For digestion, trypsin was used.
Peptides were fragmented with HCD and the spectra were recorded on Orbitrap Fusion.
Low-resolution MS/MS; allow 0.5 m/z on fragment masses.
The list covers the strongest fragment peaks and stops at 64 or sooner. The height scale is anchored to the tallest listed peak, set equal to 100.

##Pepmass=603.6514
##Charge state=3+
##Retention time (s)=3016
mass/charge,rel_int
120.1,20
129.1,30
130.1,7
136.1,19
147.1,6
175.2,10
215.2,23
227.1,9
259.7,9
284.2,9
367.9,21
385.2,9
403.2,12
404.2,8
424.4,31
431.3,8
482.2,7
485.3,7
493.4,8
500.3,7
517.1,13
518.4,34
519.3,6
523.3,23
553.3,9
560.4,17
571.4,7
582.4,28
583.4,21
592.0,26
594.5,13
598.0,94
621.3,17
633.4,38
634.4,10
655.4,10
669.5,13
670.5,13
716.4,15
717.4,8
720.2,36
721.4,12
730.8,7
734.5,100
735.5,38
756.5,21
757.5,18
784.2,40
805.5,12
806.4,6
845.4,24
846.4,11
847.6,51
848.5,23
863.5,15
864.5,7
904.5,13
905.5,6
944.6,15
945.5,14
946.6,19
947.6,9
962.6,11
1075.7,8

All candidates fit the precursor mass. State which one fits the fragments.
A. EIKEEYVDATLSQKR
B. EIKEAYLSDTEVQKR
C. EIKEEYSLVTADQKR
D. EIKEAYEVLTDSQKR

Answer D: EIKEAYEVLTDSQKR. The b and y ion matches total 8 for A, 14 for B, 6 for C and 19 for D.

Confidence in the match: 0.99
Identified fragments:
- 136.1: Y immonium
- 175.2: y(1)
- 215.2: a(2)
- 259.7: y(4) 2+
- 367.9: b(6) 2+ or y(6) 2+
- 424.4: y(7) 2+
- 431.3: y(3)
- 518.4: y(4)
- 519.3: y(4) iso1
- 523.3: y(13) 3+
- 553.3: b(5)-H2O
- 571.4: b(5)
- 598.0: p-H2O 3+
- 633.4: y(5)
- 634.4: y(5) iso1
- 655.4: y(11) 2+
- 716.4: b(6)-H2O or y(6)-H2O
- 720.2: y(12) 2+
- 734.5: y(6) or b(6)
- 784.2: y(13) 2+
- 845.4: b(7)-H2O
- 846.4: b(7)-H2O iso1
- 847.6: y(7)
- 848.5: y(7) iso1
- 863.5: b(7)
- 864.5: b(7) iso1
- 944.6: b(8)-H2O
- 946.6: y(8)
- 947.6: y(8) iso1
- 962.6: b(8)